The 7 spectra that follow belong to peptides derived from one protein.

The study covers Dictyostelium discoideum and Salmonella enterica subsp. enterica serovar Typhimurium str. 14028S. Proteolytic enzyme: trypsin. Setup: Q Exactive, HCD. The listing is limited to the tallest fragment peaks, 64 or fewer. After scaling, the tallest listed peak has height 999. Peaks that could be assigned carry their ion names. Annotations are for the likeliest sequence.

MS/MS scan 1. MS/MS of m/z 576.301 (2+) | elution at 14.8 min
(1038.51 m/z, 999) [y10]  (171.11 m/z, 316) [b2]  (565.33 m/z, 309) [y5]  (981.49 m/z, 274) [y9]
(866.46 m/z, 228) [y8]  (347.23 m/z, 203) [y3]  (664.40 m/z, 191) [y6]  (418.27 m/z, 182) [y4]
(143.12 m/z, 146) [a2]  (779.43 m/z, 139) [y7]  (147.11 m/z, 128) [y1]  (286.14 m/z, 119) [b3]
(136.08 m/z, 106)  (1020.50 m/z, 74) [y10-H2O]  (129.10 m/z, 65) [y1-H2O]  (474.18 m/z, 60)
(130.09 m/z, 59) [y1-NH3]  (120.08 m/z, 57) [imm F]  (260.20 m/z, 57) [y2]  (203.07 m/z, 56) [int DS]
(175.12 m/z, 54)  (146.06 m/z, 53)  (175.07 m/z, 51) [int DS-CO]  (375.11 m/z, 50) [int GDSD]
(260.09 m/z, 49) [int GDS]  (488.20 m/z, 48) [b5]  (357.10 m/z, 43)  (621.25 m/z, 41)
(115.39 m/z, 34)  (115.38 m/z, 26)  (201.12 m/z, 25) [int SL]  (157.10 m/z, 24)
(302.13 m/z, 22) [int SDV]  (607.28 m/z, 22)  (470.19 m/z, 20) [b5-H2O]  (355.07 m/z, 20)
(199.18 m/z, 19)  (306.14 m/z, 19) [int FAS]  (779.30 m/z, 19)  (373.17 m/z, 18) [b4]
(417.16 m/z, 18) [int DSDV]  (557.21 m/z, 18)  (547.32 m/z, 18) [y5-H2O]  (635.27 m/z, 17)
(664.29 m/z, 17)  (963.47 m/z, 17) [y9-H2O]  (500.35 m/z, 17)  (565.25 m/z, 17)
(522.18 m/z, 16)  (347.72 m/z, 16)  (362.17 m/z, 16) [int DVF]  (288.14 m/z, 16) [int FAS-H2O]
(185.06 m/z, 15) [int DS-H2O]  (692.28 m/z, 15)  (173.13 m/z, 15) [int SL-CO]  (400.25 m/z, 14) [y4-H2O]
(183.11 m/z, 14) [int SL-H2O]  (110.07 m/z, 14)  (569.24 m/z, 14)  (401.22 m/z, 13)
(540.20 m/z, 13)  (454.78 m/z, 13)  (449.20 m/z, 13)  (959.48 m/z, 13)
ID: IGDSDVFASLK (99%)

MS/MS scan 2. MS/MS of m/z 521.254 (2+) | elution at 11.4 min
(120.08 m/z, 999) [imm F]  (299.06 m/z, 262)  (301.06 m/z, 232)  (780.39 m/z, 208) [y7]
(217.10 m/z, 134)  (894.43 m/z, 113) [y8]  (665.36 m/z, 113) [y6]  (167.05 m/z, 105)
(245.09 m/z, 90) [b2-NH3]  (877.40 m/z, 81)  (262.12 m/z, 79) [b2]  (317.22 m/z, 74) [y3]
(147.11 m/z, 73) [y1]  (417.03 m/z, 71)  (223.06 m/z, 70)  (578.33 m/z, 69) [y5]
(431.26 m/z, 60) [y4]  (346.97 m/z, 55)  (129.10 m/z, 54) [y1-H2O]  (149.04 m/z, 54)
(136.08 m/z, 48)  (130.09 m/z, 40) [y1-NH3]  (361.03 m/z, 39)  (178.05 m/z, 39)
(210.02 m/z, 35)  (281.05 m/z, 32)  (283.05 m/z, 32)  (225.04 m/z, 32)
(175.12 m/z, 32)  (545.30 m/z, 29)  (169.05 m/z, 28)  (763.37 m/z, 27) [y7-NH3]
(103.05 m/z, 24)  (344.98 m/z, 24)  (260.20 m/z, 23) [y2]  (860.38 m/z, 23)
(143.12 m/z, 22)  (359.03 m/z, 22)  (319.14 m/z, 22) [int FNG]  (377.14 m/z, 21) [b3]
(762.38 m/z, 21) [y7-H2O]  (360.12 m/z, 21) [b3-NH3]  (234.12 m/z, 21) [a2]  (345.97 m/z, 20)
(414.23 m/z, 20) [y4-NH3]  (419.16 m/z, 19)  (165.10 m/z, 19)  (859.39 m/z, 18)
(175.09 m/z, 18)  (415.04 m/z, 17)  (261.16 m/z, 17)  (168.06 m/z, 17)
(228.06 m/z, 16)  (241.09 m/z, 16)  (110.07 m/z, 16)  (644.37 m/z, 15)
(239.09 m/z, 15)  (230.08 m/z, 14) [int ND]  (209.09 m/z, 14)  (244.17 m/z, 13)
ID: FNDSFNGLK (99%)

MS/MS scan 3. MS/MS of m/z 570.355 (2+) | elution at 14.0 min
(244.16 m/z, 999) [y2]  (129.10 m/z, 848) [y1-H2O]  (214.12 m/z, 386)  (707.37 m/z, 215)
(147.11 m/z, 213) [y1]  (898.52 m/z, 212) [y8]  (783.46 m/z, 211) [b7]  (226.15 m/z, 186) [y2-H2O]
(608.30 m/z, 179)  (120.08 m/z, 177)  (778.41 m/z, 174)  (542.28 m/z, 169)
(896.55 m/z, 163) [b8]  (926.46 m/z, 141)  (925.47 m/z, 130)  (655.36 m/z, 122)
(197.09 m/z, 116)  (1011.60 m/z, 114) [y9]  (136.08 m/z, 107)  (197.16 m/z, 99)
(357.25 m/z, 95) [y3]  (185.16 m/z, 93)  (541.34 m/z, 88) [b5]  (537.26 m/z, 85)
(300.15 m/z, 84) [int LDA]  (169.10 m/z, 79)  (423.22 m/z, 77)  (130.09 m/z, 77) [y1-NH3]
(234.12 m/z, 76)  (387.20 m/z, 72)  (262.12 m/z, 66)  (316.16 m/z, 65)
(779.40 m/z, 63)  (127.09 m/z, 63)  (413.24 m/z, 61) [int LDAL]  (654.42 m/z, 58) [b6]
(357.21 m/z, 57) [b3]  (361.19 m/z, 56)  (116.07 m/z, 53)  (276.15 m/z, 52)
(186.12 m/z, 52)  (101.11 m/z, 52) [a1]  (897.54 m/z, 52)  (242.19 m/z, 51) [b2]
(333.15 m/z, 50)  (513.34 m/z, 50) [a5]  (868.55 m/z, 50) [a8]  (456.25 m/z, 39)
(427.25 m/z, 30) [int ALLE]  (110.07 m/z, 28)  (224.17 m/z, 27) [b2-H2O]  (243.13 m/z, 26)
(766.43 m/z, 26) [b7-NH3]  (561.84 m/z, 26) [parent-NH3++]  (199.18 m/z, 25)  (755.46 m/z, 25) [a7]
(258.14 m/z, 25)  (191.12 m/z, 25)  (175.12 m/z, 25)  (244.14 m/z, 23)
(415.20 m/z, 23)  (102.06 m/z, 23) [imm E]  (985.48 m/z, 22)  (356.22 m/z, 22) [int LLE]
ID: KLDALLEIPK (99%)
Likely interfering peptide: VNFAVANFEK/2 at m/z 569.80, with b2 214.12, y2 276.15, b3 361.19, y3 423.22, y4 537.26, y5 608.30, y6 707.37, y7 778.41, y8 925.47

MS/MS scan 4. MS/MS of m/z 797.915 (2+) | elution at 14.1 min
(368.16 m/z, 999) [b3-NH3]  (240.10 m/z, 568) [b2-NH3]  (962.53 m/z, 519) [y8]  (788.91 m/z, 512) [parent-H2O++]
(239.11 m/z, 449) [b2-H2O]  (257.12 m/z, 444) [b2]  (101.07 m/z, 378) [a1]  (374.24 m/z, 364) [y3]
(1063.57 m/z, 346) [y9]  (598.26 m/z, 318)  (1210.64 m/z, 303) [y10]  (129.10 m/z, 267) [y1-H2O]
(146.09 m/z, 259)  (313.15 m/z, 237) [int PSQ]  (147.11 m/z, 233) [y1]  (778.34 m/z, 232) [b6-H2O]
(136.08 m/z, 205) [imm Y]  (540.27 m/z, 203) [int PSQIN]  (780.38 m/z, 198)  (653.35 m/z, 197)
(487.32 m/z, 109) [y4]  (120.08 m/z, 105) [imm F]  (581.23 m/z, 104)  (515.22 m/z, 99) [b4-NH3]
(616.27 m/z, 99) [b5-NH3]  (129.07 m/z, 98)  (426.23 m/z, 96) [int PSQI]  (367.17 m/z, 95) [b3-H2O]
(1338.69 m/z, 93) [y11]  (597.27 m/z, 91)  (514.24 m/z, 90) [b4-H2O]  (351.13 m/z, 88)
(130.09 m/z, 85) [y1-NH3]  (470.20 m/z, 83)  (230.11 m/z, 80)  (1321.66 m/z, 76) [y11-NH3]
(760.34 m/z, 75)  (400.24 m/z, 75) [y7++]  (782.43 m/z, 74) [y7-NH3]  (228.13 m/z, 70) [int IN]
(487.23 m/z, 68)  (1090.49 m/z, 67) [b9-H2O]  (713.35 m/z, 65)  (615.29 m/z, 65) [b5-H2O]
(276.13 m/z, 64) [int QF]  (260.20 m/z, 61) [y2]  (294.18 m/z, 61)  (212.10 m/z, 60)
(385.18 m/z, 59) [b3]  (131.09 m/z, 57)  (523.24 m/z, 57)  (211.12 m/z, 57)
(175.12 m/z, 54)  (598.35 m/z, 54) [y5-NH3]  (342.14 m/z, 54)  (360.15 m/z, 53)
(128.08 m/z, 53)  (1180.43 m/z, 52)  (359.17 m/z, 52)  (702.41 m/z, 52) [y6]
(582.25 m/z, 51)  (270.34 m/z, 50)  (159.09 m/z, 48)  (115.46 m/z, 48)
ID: QQQFTYPSQINIK (99%)

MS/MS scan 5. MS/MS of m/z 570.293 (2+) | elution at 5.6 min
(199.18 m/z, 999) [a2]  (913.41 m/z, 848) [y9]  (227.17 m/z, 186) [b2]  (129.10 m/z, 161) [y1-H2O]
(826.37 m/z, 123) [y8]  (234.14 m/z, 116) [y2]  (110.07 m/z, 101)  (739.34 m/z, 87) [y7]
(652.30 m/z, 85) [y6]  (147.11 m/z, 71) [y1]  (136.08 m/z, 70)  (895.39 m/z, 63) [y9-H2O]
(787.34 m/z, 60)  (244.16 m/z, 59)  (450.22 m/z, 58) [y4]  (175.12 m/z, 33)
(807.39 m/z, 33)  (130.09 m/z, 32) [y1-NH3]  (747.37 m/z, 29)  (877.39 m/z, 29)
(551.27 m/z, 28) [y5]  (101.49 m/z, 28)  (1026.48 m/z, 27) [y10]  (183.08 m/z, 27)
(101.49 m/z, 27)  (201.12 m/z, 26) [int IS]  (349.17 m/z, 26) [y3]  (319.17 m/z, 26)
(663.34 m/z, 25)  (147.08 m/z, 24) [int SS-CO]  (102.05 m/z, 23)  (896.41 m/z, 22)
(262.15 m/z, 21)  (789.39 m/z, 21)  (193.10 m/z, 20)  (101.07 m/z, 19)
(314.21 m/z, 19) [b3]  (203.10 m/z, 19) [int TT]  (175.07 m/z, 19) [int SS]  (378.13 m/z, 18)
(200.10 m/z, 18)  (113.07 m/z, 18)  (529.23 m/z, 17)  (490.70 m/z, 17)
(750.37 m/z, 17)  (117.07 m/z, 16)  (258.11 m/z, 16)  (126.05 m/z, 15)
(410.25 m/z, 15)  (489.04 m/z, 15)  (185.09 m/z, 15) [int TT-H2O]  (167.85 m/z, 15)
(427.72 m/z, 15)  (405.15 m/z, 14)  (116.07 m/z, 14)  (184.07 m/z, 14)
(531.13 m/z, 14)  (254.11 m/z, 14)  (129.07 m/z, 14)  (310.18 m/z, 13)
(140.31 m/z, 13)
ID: LISSSTTTDSK (99%)

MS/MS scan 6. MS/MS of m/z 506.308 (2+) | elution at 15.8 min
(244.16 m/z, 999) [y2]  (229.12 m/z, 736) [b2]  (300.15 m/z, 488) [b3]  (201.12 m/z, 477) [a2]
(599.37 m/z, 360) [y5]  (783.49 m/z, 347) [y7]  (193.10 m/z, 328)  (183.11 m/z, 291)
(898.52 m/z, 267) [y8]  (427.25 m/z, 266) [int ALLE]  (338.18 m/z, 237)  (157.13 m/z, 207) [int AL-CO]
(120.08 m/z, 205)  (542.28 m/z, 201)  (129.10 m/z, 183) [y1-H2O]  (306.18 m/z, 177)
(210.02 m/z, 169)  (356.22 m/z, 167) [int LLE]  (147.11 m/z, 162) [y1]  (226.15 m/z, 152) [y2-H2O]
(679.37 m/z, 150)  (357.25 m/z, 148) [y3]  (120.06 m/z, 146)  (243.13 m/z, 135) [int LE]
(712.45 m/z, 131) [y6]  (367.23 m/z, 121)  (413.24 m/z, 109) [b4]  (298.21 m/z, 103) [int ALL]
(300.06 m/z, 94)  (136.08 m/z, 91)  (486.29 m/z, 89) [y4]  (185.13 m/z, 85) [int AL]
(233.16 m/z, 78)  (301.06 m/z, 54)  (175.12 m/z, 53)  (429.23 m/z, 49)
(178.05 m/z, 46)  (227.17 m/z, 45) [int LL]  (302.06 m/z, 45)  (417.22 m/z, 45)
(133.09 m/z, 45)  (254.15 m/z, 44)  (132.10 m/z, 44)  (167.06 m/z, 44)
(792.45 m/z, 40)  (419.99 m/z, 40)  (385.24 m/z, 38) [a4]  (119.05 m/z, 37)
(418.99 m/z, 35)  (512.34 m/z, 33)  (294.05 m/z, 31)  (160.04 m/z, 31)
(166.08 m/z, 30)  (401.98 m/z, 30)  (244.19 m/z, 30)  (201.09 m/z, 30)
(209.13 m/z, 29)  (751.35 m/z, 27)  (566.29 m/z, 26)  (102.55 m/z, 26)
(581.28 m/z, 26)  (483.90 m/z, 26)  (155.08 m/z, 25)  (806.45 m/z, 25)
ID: LDALLEIPK (99%)

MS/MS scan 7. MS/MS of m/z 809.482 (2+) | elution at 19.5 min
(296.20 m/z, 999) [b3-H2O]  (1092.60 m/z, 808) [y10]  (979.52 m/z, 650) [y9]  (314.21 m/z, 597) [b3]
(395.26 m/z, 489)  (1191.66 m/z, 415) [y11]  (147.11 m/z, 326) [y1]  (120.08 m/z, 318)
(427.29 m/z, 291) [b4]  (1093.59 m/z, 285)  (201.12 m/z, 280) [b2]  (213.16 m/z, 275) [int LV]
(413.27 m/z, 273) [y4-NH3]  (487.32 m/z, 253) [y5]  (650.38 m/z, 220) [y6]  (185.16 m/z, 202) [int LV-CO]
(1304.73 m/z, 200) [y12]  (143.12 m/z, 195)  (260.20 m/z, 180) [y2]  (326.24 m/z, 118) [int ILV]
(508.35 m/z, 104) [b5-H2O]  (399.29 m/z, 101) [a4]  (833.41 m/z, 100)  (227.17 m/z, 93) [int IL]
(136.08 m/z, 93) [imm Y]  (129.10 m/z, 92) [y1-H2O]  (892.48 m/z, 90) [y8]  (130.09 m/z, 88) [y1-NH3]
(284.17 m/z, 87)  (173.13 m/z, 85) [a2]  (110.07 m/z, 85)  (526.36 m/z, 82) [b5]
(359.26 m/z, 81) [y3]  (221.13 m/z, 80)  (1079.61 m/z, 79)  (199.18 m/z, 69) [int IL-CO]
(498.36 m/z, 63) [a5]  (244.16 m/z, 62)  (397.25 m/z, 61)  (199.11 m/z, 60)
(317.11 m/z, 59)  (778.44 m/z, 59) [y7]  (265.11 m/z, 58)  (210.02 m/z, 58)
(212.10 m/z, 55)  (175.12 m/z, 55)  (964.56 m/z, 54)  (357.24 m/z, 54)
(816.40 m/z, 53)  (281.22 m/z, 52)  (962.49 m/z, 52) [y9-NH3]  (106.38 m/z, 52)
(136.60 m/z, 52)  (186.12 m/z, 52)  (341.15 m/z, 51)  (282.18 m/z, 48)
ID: LSILVLSNQYGAVIK (99%)

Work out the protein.
Actin-binding protein F (abpF, Q54ET6, Dictyostelium discoideum).